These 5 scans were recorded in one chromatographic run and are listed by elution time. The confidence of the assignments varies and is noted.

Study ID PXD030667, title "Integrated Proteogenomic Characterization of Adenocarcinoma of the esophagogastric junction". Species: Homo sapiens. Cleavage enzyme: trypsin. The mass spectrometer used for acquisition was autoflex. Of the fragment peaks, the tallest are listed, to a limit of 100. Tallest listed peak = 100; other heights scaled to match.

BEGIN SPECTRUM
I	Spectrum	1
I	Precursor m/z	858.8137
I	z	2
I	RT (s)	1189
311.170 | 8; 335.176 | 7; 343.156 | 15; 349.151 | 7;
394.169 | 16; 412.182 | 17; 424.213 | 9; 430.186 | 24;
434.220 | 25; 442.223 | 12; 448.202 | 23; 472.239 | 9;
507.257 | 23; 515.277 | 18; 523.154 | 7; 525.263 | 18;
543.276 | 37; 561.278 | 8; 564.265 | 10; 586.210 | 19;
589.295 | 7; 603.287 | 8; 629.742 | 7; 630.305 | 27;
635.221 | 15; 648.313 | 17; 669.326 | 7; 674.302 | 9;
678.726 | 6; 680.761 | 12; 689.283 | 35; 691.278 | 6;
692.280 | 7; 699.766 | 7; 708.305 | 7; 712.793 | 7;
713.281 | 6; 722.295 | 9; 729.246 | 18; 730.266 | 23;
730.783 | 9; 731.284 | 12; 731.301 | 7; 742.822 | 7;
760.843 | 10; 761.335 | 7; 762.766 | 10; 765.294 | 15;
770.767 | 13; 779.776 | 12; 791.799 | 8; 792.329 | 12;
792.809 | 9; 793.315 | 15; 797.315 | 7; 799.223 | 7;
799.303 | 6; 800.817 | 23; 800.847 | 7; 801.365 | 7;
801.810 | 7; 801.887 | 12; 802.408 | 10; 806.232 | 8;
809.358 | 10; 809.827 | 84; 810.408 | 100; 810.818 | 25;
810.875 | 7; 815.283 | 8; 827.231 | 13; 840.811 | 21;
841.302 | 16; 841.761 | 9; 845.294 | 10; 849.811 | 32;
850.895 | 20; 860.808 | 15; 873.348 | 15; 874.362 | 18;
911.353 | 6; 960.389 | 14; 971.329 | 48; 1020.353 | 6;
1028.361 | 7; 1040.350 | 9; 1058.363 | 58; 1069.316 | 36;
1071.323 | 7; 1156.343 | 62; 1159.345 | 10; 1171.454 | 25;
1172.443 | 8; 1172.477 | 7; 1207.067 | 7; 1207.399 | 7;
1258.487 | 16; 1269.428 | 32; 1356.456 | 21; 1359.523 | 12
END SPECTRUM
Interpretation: ASTTSLSGS[+79.9663]DS[+79.9663]ETEGK
Certainty: 90%
Other candidates: ASTTSLSGS[+79.9663]DSET[+79.9663]EGK 10%
The doubt is over which residue is modified.
Theoretical neutral mass: 1715.6176 Da
Protein match: Cap-specific mRNA (nucleoside-2'-O-)-methyltransferase 1 (CMTR1, Q8N1G2)
Position in protein: 45-60
What each peak is, taking the likeliest candidate:
* 809.827 = parent-H3PO4^2
* 1156.343 = y10
* 1058.363 = y10-H3PO4
* 971.329 = y9-H3PO4
* 543.276 = b6-H2O
* 1069.316 = y9
* 1269.428 = y11
* 849.811 = parent-H2O^2
* 630.305 = b7-H2O
* 1171.454 = y11-H3PO4
* 434.220 = y4
* 430.186 = b5-H2O
* 730.266 = y6
* 448.202 = b5
* 1356.456 = y12
* 729.246 = y13^2
* 648.313 = b7
* 1258.487 = y12-H3PO4
* 343.156 = b4-H2O
* 635.221 = y11^2
* 770.767 = y14-H2O^2
* 731.284 = y14-H3PO4^2+i
* 779.776 = y14^2
* 1359.523 = y13-H3PO4
* 845.294 = y7
* 730.783 = y14-H3PO4^2
* 561.278 = b6
* 629.742 = y12-H3PO4^2
* 678.726 = y12^2

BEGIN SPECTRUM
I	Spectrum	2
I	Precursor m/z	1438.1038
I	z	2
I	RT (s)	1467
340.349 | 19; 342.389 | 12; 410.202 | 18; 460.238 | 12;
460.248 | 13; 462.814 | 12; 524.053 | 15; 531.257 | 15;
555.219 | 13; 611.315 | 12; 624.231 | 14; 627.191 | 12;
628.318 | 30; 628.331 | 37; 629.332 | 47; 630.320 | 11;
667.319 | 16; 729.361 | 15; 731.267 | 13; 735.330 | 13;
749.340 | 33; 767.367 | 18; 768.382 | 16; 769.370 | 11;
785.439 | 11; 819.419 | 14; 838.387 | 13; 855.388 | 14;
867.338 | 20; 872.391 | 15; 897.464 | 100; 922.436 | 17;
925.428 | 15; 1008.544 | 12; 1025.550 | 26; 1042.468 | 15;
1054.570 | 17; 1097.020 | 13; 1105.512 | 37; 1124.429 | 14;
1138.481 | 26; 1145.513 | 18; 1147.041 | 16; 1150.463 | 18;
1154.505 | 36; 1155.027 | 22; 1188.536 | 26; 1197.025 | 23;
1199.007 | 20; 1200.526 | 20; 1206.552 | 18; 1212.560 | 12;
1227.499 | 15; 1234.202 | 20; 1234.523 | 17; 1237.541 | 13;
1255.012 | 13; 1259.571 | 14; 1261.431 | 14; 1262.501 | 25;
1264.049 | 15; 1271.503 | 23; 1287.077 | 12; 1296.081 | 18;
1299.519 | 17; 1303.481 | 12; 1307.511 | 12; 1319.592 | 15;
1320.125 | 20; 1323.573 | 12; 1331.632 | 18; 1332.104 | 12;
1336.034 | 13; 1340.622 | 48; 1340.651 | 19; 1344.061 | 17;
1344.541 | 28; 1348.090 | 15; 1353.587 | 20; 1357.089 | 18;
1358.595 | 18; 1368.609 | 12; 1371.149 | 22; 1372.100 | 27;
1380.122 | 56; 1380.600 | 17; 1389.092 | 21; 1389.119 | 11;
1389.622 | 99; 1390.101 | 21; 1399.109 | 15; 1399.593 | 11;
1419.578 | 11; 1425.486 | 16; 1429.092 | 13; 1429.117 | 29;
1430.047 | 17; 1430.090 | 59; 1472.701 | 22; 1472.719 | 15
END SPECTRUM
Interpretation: T[+79.9663]SPTTPEASATNS[+79.9663]PC[+57.0215]TSKPATPAPSEK
Certainty: 20%
Other candidates: T[+79.9663]SPTTPEASATNSPC[+57.0215]TS[+79.9663]KPATPAPSEK 15%; TSPTT[+79.9663]PEASATNSPC[+57.0215]TS[+79.9663]KPATPAPSEK 10%; TSPTT[+79.9663]PEASATNS[+79.9663]PC[+57.0215]TSKPATPAPSEK 10%
The doubt is over which residue is modified.
What each peak is, taking the likeliest candidate:
* 897.464 = y9
* 628.331 = y6
* 1105.512 = y22-H3PO4^2
* 1154.505 = y22^2
* 1025.550 = y10
* 1206.552 = y24-H3PO4^2
* 1145.513 = y22-H2O^2
* 767.367 = b8-H3PO4
* 729.361 = y7
* 925.428 = b10-H3PO4
* 1124.429 = b11
* 1429.092 = parent-H2O^2
* 460.238 = y4
* 1008.544 = y10-NH3
* 1307.511 = b13-H3PO4
* 611.315 = y6-NH3
* 1389.119 = parent-H3PO4^2

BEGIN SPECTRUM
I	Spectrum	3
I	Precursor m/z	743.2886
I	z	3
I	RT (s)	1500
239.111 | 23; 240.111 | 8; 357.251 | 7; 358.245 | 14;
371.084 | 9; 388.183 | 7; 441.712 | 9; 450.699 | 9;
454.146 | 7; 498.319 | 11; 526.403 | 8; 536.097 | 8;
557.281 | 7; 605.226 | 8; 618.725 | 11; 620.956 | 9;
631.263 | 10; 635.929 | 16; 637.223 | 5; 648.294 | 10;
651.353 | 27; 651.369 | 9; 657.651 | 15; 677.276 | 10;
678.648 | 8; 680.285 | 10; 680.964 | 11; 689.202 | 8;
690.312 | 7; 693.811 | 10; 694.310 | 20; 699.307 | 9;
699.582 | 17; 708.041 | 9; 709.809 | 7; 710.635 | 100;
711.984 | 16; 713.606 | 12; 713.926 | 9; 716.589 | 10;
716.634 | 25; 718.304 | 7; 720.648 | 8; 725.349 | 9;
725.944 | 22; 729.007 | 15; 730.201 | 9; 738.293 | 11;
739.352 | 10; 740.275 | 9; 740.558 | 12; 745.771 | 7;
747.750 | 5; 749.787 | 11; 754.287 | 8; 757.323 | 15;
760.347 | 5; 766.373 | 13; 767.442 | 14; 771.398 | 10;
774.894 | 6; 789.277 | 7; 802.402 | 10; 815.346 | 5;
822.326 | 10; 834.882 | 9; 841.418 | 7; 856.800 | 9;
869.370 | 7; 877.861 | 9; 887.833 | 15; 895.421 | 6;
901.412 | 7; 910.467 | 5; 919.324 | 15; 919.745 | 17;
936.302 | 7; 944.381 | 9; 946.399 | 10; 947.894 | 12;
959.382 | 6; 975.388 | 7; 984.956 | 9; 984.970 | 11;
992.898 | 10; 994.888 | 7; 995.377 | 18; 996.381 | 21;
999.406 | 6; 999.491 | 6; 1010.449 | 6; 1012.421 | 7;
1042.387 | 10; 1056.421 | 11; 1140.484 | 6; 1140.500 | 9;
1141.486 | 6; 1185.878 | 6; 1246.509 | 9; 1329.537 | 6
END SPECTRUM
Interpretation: THHC[+57.0215]S[+79.9663]EEKEDEDYMPIK
Certainty: 98%
Other candidates: none found
Theoretical neutral mass: 2226.8599 Da
Protein match: Peptidyl-prolyl cis-trans isomerase-like 4 (PPIL4, Q8WUA2)
Position in protein: 389-405
What each peak is:
* 710.635 = parent-H3PO4^3
* 651.353 = y5
* 239.111 = b2
* 995.377 = y15^2
* 766.373 = y6
* 946.399 = y15-H3PO4^2
* 740.275 = b12-H3PO4^2
* 877.861 = y14-H3PO4^2
* 605.226 = b5-H3PO4
* 357.251 = y3
* 690.312 = y11-NH3^2
* 789.277 = b12^2
* 936.302 = b14^2
* 895.421 = y7
* 1010.449 = y8

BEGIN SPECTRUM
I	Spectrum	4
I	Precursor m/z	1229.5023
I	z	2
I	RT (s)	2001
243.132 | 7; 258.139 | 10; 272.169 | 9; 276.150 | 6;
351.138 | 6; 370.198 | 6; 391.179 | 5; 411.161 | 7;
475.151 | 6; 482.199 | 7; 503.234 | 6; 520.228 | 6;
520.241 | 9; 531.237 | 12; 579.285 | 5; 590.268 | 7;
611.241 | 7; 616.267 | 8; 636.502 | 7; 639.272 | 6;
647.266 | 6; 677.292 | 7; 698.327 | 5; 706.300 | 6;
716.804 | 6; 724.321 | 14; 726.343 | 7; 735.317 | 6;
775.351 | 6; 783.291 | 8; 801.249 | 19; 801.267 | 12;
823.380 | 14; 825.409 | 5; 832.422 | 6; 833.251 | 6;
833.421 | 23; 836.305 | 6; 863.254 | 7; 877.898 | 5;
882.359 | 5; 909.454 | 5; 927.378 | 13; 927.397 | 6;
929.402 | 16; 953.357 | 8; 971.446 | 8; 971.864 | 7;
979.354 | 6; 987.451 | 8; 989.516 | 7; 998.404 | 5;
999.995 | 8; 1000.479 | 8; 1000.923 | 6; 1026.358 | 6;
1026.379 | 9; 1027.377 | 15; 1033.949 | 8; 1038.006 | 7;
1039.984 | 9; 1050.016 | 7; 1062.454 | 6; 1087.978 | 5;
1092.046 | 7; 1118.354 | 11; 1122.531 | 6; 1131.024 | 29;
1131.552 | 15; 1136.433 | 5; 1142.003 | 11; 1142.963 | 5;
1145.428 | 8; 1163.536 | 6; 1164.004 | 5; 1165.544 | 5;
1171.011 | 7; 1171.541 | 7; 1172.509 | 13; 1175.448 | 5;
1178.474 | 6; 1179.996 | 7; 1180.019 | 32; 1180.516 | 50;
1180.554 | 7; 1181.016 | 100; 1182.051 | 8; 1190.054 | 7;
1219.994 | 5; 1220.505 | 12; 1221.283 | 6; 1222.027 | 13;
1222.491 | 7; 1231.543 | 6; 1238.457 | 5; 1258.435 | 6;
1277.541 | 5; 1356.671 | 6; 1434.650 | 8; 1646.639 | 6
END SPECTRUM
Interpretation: SFDLGSPKPGDETTPQGDS[+79.9663]ADEK
Certainty: 90%
Other candidates: none found
Theoretical neutral mass: 2457.0221 Da
Protein match: Kalirin (KALRN, O60229)
Position in protein: 1799-1821
What each peak is:
* 1181.016 = parent-H3PO4^2+i
* 1180.516 = parent-H3PO4^2
* 801.267 = y7
* 1220.505 = parent-H2O^2
* 531.237 = y5-H3PO4
* 520.241 = b5
* 1026.379 = y9
* 832.422 = b8
* 391.179 = y3
* 998.404 = y19^2

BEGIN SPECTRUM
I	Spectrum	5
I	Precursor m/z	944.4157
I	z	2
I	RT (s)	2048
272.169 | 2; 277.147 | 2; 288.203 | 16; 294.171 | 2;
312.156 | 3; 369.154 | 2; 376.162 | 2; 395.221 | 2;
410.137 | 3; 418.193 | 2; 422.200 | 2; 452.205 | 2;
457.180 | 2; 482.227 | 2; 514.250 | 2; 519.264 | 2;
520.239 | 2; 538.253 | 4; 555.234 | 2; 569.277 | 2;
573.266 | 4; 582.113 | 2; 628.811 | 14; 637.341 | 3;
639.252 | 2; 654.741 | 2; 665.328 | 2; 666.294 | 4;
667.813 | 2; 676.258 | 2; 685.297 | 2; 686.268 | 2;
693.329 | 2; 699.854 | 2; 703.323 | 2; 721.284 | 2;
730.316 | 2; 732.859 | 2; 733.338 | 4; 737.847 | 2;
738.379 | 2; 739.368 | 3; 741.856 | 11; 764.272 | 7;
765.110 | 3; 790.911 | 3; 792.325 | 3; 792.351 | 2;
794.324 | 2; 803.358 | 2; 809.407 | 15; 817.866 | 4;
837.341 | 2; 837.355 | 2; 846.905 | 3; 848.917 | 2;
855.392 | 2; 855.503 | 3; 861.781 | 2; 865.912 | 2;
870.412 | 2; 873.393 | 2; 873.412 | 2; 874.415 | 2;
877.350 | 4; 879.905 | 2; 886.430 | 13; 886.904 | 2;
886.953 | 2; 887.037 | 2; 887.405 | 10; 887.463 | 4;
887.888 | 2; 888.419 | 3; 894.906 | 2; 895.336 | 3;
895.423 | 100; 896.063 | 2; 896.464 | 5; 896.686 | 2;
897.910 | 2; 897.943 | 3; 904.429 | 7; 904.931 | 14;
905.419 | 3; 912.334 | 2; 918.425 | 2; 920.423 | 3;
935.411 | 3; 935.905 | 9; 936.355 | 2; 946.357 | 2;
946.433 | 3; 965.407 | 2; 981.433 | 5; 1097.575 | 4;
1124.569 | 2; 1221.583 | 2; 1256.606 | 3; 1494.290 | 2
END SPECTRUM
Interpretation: RHSTS[+79.9663]DLSDATFSDIR
Certainty: 50%
Other candidates: RHS[+79.9663]TSDLSDATFSDIR 25%; RHST[+79.9663]SDLSDATFSDIR 15%
The doubt is over which residue is modified.
Protein match: Rho GTPase-activating protein 23 (ARHGAP23, Q9P227)
Position in protein: 675-690
What each peak is, taking the likeliest candidate:
* 895.423 = parent-H3PO4^2
* 288.203 = y2
* 809.407 = y7
* 935.905 = parent-NH3^2
* 764.272 = b6
* 981.433 = b9-H3PO4
* 877.350 = b7
* 666.294 = b6-H3PO4
* 935.411 = parent-H2O^2
* 637.341 = y5
* 1221.583 = y11-H2O
* 738.379 = y6
* 1124.569 = y10
* 294.171 = b2